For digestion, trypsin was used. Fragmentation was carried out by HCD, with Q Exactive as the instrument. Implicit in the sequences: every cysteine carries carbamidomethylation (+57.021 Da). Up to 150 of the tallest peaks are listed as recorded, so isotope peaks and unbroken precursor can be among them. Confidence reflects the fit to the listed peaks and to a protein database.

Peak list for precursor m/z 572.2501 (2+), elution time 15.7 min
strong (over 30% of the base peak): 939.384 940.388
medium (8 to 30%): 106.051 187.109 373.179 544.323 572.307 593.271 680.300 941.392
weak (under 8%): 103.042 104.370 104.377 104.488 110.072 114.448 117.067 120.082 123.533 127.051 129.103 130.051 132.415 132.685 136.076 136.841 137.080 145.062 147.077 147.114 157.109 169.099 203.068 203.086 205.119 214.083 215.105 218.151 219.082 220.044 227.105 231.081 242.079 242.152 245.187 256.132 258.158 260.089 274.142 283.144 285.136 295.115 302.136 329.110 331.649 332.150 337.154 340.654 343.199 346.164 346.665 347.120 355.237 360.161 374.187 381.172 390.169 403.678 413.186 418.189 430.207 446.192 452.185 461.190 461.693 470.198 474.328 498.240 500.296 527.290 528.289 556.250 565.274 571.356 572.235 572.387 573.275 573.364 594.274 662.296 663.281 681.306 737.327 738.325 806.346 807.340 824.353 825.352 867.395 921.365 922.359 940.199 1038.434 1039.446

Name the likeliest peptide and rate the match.
RTDGYSGSDVS
ID confidence: very high, 99%
Runners-up: -

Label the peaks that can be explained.
106.051: y1+, 117.067: internal SG-CO, 127.051: internal SG-H2O, 136.076: imm. Y, 137.080: imm. Y isotope, 145.062: internal SG, 187.109: y2-H2O+, 203.068: internal SD, 205.119: y2+, 215.105: internal DV, 242.079: internal GSD-H2O, 258.158: b2+, 260.089: internal GSD, 302.136: y3-H2O+, 331.649: b6-H2O++, 332.150: b6-H2O++ isotope, 340.654: b6++, 347.120: internal SGSD, 360.161: b7-H2O++, 373.179: b3+, 403.678: b8-H2O++, 413.186: b4-NH3+, 430.207: b4+, 446.192: y5-H2O+, 461.190: b9-H2O++, 461.693: b9-H2O++ isotope, 470.198: b9++, 565.274: a5+, 593.271: b5+, 594.274: b5+ isotope, 662.296: b6-H2O+, 663.281: b6-NH3+, 680.300: b6+, 681.306: b6+ isotope, 737.327: b7+, 738.325: b7+ isotope, 806.346: b8-H2O+, 807.340: b8-NH3+, 824.353: b8+, 825.352: b8+ isotope, 921.365: b9-H2O+, 922.359: b9-NH3+, 939.384: b9+, 940.388: b9+ isotope, 941.392: b9+ 2nd isotope, 1038.434: b10+, 1039.446: b10+ isotope

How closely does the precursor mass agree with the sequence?
The mass error is +1.4 ppm, as the calculated m/z is 572.2493.

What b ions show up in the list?
b2, b3, b4, b5, b6, b7, b8, b9 and b10.

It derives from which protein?
Vesicle-fusing ATPase (AXG93_1847s1450, A0A176VH70), residues 717 to 727.